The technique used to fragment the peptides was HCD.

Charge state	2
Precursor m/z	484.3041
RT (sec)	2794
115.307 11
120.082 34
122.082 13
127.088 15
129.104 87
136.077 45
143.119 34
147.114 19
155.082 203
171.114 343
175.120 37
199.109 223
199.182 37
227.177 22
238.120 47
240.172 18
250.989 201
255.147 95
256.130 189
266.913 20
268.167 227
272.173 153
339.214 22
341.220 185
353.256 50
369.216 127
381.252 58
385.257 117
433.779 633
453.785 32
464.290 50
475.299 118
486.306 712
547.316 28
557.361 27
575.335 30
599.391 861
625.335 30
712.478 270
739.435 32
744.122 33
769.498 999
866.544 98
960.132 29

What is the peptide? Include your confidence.
#1 TPGLITLPR 99%

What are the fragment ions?
y_1: 175.120
y_2: 272.173
y_3: 385.257
y_4: 486.306
y_5: 599.391
y_6: 712.478
y_7: 769.498
y_8: 866.544
y_8++: 433.779
b_2: 199.109
b_3: 256.130
b_4: 369.216
y_2-NH3: 255.147
b_3-H2O: 238.120
b_5-H2O: 464.290
a_2: 171.114
a_4: 341.220
precursor-H2O++: 475.299
internal PG-CO: 127.088
internal PG: 155.082
internal LI-CO: 199.182
internal LI: 227.177
internal PGL: 268.167
internal PGLI: 381.252

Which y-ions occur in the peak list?
y1, y2, y3, y4, y5, y6, y7 and y8.

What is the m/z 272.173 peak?
m/z 272.173 is labelled y_2, which refers to the last 2 residues (PR), charge 1+.

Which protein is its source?
Trem-like transcript 2 protein (TREML2, Q5T2D2), residues 169 to 177.